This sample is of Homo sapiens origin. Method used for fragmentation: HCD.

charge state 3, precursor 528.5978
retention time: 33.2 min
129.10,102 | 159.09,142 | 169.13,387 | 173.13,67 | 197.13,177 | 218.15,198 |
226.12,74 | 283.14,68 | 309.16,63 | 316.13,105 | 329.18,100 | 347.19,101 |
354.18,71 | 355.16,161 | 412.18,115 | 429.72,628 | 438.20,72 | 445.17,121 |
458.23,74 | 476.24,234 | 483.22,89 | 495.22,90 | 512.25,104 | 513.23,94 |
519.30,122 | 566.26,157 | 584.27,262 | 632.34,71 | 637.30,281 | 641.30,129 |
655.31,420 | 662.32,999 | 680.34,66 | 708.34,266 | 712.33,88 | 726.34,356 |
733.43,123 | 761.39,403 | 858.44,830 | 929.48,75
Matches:
  GPGAETAAAPVWEEAK (prob. 99%)
Modified residues: none | Calculated mass: 1582.7627 Da | Matched intensity: 91% | Taxon: Homo sapiens | Precursor neutral mass: 1582.772 Da | Residues the ladder does not order: G1-A4, A15-K16
Fragment ions: {"662.32": "y5+", "858.44": "y7+", "429.72": "y7++", "655.31": "b8+", "761.39": "y6+", "169.13": "int(PV-CO)", "726.34": "b9+", "637.30": "b8-H2O+", "708.34": "b9-H2O+", "584.27": "b7+", "476.24": "y4+", "218.15": "y2+", "197.13": "int(PV)", "355.16": "int(PGAE)", "566.26": "b7-H2O+", "159.09": "imm W", "641.30": "int(PVWEE)", "445.17": "int(WEE)", "412.18": "b5+", "316.13": "int(WE)", "512.25": "int(PVWE)", "129.10": "y1-H2O+", "347.19": "y3+", "329.18": "y3-H2O+", "513.23": "b6+", "495.22": "b6-H2O+", "712.33": "int(PVWEEA)", "929.48": "y8+", "458.23": "y4-H2O+", "226.12": "int(PGA)", "283.14": "b4+"}